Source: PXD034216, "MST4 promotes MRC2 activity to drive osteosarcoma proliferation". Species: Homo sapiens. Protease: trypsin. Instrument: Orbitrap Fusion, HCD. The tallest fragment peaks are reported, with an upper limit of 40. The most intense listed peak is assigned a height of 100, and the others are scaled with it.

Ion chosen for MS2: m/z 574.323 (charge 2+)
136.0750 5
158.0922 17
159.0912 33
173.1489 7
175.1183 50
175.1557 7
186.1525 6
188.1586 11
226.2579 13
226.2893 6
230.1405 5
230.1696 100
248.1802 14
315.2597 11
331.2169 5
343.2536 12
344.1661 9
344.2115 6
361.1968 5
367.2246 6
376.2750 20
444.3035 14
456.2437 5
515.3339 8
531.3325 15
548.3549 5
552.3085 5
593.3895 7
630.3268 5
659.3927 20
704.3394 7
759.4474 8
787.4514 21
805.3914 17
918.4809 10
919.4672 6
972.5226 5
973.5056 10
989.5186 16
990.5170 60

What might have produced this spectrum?
[+229.1629]-LTSQQWR - high

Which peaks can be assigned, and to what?
m/z 158.0922: y1-NH3
m/z 159.0912: imm. W
m/z 175.1183: y1
m/z 230.1696: whole tag
m/z 315.2597: a1
m/z 343.2536: b1
m/z 344.1661: y2-NH3
m/z 361.1968: y2
m/z 444.3035: b2
m/z 531.3325: b3
m/z 659.3927: b4
m/z 704.3394: y5
m/z 787.4514: b5
m/z 805.3914: y6

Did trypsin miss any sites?
None present.

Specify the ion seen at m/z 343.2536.
The ion b1 accounts for m/z 343.2536: the first residue (L), charge 1+.

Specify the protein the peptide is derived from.
Testis-expressed protein 10 (TEX10, Q9NXF1), residues 218 to 224.